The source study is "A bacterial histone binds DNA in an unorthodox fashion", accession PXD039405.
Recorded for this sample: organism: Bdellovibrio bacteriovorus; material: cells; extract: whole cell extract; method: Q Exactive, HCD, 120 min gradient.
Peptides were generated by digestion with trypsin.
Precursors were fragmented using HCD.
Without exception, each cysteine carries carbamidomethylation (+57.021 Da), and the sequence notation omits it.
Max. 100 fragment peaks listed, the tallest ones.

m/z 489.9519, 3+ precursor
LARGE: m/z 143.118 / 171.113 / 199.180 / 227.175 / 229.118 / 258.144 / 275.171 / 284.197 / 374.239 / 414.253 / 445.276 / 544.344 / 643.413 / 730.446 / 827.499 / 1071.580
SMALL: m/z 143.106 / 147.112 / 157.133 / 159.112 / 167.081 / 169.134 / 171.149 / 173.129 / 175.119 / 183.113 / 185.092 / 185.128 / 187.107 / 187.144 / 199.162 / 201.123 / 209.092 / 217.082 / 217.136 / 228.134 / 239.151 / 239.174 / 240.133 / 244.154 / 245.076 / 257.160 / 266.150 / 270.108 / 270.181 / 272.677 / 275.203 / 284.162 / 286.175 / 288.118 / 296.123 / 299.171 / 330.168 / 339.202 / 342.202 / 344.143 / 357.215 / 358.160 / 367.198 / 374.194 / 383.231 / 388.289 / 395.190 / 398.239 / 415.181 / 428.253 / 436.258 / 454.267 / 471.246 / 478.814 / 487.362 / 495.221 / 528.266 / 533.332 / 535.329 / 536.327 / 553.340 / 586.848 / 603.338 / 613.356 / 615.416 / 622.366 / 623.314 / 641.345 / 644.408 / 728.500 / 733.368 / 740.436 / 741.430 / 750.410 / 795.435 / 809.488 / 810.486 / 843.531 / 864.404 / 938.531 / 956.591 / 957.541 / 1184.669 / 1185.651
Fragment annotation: 147.112 y1, 275.171 y2, 374.239 y3, 445.276 y4, 544.344 y5, 272.677 y5(2+), 643.413 y6, 730.446 y7, 827.499 y8, 414.253 y8(2+), 1071.580 y10, 171.113 b2, 284.197 b3, 641.345 b6, 257.160 y2-H2O, 258.144 y2-NH3, 357.215 y3-NH3, 428.253 y4-NH3, 809.488 y8-H2O, 938.531 y9-H2O, 143.118 a2, 613.356 a6, 159.112 SV-CO internal, 167.081 PS-H2O internal, 185.092 PS internal, 187.107 SV internal, 201.123 LD-CO internal, 217.082 DE-CO internal, 228.134 VQ internal, 229.118 LD internal, 245.076 DE internal, 266.150 PSV-H2O internal, 270.181 VVA internal, 284.162 PSV internal, 286.175 SVV internal, 299.171 AVQ internal, 342.202 ILD internal, 358.160 LDE internal, 383.231 PSVV internal, 398.239 VAVQ internal, 454.267 PSVVA internal, 471.246 ILDE internal
Top hit: GIILDEPSVVAVQK (0.99)
Molecular formula: C66H114N16O21
Theoretical neutral mass: 1466.8344 Da
Error: -0.4 ppm
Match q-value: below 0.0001
Protein: Cell shape-determining protein MreB (mreB, A0A150WCL3)
Taxon: Bdellovibrio bacteriovorus
Order taken from the database: G1-I2, D5-E6
Likely also present: LLATDIDLQVLKK [z=3] - 227.175 b2, 388.289 y3, 487.362 y4, 615.416 y5, 728.500 y6, 843.531 y7